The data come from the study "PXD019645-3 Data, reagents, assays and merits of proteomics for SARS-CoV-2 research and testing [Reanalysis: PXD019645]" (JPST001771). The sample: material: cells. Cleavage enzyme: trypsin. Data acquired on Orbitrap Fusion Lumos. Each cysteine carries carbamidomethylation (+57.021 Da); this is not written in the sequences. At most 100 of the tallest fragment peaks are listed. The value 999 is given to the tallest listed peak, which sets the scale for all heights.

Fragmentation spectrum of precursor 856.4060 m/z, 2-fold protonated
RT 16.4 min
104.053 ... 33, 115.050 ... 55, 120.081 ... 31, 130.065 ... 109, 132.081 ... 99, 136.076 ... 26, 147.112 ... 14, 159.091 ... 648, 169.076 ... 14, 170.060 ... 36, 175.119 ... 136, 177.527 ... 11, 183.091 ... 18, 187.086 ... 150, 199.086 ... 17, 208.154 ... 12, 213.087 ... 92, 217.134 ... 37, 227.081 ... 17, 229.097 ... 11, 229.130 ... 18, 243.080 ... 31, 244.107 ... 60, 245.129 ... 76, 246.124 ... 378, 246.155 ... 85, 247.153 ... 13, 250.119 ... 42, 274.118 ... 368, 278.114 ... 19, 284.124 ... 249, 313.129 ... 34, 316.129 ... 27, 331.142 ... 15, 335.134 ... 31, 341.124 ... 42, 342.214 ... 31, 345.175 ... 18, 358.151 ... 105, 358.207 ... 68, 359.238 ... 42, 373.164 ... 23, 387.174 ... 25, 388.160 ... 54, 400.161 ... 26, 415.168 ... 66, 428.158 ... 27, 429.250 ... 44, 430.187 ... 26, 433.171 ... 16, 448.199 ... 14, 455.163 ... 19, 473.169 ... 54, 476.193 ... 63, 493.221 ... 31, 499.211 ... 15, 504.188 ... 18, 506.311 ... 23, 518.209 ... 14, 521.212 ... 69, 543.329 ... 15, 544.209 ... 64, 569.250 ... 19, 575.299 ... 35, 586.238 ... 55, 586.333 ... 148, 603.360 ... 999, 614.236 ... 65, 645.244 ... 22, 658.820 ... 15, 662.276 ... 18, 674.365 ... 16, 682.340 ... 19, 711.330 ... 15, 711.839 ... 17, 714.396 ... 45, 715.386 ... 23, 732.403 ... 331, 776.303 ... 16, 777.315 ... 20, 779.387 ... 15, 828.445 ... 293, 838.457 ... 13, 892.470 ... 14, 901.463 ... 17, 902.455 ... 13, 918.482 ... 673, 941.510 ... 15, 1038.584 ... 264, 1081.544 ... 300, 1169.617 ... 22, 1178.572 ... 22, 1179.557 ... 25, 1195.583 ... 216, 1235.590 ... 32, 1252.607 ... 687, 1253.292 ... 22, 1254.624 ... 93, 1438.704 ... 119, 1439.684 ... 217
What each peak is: 603.360 y5 | 1252.607 y10 | 918.482 y7 | 159.091 W immonium | 246.124 a2 | 274.118 b2 | 732.403 y6 | 1081.544 y8 | 1195.583 y9 | 586.333 y5-NH3 | 175.119 y1 | 358.151 internal WGN | 246.155 y2 | 245.129 internal PF | 521.212 internal WGNY | 614.236 b5-NH3 | 244.107 internal WG | 714.396 y6-H2O | 429.250 internal PFLA | 250.119 internal NY-CO | 359.238 y3 | 217.134 internal PF-CO | 1235.590 y10-NH3 | 120.081 F immonium | 335.134 internal GNY | 342.214 y3-NH3 | 316.129 internal WE | 430.187 internal WWG | 136.076 Y immonium | 506.311 y4 | 373.164 internal WW | 278.114 internal NY | 229.130 y2-NH3 | 901.463 y7-NH3 | 499.211 b4-H2O | 711.330 y11-NH3^2
First choice: SWWGNYWEPFLAR
Probability correct: 0.99
Mods: none
Formula: C85H106N20O19
Calculated monoisotopic mass: 1710.7943 Da
Matched intensity: 66%
Bond coverage: 11 of 12
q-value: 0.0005
Order taken from the database: S1-W2